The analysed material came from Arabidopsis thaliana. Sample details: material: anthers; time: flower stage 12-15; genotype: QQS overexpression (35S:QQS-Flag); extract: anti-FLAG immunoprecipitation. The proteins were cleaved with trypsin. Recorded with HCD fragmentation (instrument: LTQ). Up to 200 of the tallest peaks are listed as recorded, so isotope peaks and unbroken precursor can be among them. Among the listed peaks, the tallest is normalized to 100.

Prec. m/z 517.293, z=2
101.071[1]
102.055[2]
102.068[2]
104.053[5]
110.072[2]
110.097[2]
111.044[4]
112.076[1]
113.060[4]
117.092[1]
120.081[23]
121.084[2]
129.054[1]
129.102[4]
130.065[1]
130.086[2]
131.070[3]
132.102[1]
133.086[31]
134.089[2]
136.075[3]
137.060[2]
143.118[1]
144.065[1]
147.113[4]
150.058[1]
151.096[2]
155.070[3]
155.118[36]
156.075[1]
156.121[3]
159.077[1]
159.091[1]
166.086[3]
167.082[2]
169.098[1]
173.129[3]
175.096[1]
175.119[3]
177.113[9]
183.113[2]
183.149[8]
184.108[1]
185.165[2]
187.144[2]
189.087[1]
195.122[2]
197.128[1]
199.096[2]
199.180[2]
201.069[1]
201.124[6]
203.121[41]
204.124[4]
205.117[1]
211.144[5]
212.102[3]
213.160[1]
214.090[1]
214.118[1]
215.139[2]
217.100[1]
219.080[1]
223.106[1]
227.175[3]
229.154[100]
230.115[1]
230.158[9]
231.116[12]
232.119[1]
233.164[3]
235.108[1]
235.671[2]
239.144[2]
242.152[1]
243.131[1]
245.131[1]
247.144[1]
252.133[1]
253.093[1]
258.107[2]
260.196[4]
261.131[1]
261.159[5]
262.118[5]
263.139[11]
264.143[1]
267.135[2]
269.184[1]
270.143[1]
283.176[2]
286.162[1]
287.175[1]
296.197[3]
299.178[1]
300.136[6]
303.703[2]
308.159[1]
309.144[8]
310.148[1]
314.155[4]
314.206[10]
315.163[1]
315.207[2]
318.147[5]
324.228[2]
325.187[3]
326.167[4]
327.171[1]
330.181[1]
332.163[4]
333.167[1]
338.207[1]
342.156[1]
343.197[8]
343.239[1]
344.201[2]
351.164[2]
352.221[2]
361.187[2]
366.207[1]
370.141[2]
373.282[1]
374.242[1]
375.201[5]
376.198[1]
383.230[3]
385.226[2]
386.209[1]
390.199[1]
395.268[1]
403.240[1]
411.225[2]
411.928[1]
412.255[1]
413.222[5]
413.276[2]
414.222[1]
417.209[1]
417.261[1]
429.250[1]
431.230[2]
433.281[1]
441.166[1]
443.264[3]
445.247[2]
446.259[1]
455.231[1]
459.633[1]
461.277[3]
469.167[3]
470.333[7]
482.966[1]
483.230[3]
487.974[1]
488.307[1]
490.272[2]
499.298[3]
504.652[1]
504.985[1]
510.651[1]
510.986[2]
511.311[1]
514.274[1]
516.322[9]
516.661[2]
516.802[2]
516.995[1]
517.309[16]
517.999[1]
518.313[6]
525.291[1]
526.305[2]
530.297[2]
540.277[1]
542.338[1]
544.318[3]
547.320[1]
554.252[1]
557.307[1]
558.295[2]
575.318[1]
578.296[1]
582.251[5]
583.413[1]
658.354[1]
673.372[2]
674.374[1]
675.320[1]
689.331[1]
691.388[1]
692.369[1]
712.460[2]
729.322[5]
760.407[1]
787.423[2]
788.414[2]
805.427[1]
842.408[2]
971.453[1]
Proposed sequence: VMSLLFNPI
Match probability: 0.99
Formula: C49H80N10O12S
Intensity explained: 49%
Backbone bonds with an ion: 7 of 8
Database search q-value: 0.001
Measured neutral mass: 1032.571 Da
Cleavage: one end was not made by the enzyme
Order taken from the database: V1-M2
What each peak is: 132.102 (y1), 229.154 (y2), 343.197 (y3), 490.272 (y4), 231.116 (b2), 318.147 (b3), 431.230 (b4), 544.318 (b5), 691.388 (b6), 805.427 (b7), 211.144 (y2-H2O), 325.187 (y3-H2O), 326.167 (y3-NH3), 300.136 (b3-H2O), 413.222 (b4-H2O), 526.305 (b5-H2O), 673.372 (b6-H2O), 787.423 (b7-H2O), 203.121 (a2), 403.240 (a4), 516.322 (a5), 173.129 (int(SL-CO)), 183.113 (int(SL-H2O)), 184.108 (int(NP-CO)), 199.180 (int(LL-CO)), 201.069 (int(MS-H2O)), 201.124 (int(SL)), 212.102 (int(NP)), 219.080 (int(MS)), 227.175 (int(LL)), 233.164 (int(LF-CO)), 261.159 (int(LF)), 262.118 (int(FN)), 296.197 (int(SLL-H2O)), 314.155 (int(MSL-H2O)), 314.206 (int(SLL)), 332.163 (int(MSL)), 374.242 (int(LLF)), 375.201 (int(LFN)), 445.247 (int(MSLL)), 461.277 (int(SLLF)), 104.053 (imm M), 120.081 (imm F), 121.084 (imm F isotope), 204.124 (a2 isotope), 230.158 (y2 isotope), 232.119 (b2 isotope), 315.207 (int(SLL) isotope), 327.171 (y3-NH3 isotope), 333.167 (int(MSL) isotope), 344.201 (y3 isotope), 414.222 (b4-H2O isotope), 674.374 (b6-H2O isotope)